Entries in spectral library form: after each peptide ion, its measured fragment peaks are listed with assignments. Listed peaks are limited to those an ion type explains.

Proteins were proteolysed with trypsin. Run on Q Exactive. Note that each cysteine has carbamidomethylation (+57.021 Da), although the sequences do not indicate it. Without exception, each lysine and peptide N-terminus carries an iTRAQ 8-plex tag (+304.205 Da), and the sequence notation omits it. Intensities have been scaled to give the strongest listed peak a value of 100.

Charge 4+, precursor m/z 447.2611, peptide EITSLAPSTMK
<pre>
(102.055 4) [immonium E]
(104.053 22) [immonium M]
(141.102 8) [int(AP-CO)]
(157.097 17) [int(PS-CO)]
(161.093 4) [int(TS-CO)]
(167.082 17) [int(PS-H2O)]
(169.097 4) [int(AP)]
(171.077 5) [int(TS-H2O)]
(173.129 15) [int(SL-CO)]
(185.092 8) [int(PS)]
(189.087 6) [int(TS)]
(201.124 10) [int(SL)]
(268.129 13) [int(PST-H2O)]
(284.160 10) [int(ITS-H2O)]
(286.140 5) [int(PST)]
(302.169 5) [int(ITS)]
(305.210 8) [cleaved tag]
(373.208 3) [int(TSLA)]
(406.257 7) [a1]
(434.252 100) [b1]
(451.316 55) [y1]
(519.344 4) [a2]
(547.338 24) [b2]
(582.357 15) [y2]
(630.376 8) [b3-H2O]
(648.384 7) [b3]
(683.403 8) [y3]
(717.405 21) [b4-H2O]
(735.416 15) [b4]
(770.435 10) [y4]
(830.492 5) [b5-H2O]
(848.505 7) [b5]
(867.489 7) [y5]
(919.537 7) [b6]
</pre>
Reliability: very strong, 99%

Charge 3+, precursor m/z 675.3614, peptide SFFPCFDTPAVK
<pre>
(141.102 30) [int(PA-CO)]
(169.097 39) [int(PA)]
(217.082 13) [int(DT)]
(230.095 20) [int(PC-CO)]
(258.091 37) [int(PC)]
(263.102 11) [int(FD)]
(305.207 6) [cleaved tag]
(359.740 23) [y4 2+]
(392.238 26) [b1]
(423.131 5) [int(CFD)]
(451.315 59) [y1]
(511.313 17) [a2]
(520.185 32) [int(PCFD)]
(521.300 18) [b2-H2O]
(539.310 58) [b2]
(550.382 37) [y2]
(621.417 25) [y3]
(658.382 39) [a3]
(686.376 100) [b3]
(718.471 66) [y4]
(943.452 11) [b5]
(1205.547 6) [b7]
</pre>
Reliability: very strong, 99%

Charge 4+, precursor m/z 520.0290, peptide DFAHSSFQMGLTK
<pre>
(101.071 22) [immonium Q]
(104.053 35) [immonium M]
(110.071 100) [immonium H]
(276.134 7) [int(FQ)]
(276.684 8) [y2 2+]
(305.208 26) [cleaved tag]
(388.200 34) [b4 2+]
(392.238 24) [a1]
(420.236 30) [b1]
(422.713 16) [b5-H2O 2+]
(431.718 34) [b5 2+]
(451.313 79) [y1]
(466.228 58) [b6-H2O 2+]
(475.235 28) [b6 2+]
(539.763 28) [b7-H2O 2+]
(548.768 21) [b7 2+]
(552.360 55) [y2]
(567.300 13) [b2]
(603.789 12) [b8-H2O 2+]
(612.797 62) [b8 2+]
(638.340 47) [b3]
(706.832 8) [b10 2+]
(722.459 12) [y4]
</pre>
Reliability: very strong, 99%

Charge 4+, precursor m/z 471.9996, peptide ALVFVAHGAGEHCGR
<pre>
(102.055 5) [immonium E]
(110.071 100) [immonium H]
(158.093 6) [y1-NH3]
(175.119 19) [y1]
(266.124 5) [int(AHG)]
(376.245 46) [b1]
(392.169 10) [y3]
(422.178 6) [y8 2+]
(461.334 7) [a2]
(489.330 35) [b2]
(490.709 15) [y9 2+]
(529.230 9) [y4]
(588.398 17) [b3]
(715.290 6) [y6]
(735.461 8) [b4]
(843.353 27) [y8]
</pre>
Reliability: very strong, 99%